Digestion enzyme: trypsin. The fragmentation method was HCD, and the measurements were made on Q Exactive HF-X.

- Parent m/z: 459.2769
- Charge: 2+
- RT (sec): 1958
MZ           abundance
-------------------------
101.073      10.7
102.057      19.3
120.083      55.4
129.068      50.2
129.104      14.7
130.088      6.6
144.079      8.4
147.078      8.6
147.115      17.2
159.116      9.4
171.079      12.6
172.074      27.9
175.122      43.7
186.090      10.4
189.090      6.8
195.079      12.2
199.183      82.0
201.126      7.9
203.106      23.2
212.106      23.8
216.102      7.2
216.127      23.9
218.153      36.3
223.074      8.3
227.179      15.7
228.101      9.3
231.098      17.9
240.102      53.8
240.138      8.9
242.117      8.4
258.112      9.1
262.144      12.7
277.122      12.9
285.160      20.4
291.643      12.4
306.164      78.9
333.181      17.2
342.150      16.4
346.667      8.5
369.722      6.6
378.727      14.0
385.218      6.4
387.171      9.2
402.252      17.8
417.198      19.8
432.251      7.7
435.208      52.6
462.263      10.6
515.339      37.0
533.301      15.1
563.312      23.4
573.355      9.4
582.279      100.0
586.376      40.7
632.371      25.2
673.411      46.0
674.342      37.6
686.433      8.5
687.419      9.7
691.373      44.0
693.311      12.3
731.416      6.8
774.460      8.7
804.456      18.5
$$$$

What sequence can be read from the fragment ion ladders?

A precursor at m/z 459.2769 with charge 2+ means a neutral mass of 916.539 Da.

y ions: C-terminus first, starting mass water plus a proton (19.018):
y1 147.115: +128.097 = K
y2 262.144: +115.029 = D
y4 462.263: +200.119 = a gap that fits L/I + S, or T + V (order open)
y5 563.312: +101.049 = T
y6 691.373: +128.061 = Q
y7 804.456: +113.083 = L/I
Difference between MH+ and the last y ion: 113.09 = L/I

Sequence with mass gaps: LLQT{200.119}DK. Any L could be I.

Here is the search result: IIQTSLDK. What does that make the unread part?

Gap 200.119 -> SL (200.116)
Total: 916.523 Da calculated, 916.539 Da from the precursor.

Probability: 0.99
Interpreted peaks: y1 +K 147.115; y2 +D 262.144; y4 +SL 462.263; y5 +T 563.312; y6 +Q 691.373; y7 +I 804.456; b2 +II 227.179; y1-H2O 129.104; y1-NH3 130.088; y6-NH3 674.342; a2 199.183; Imm-Q 101.073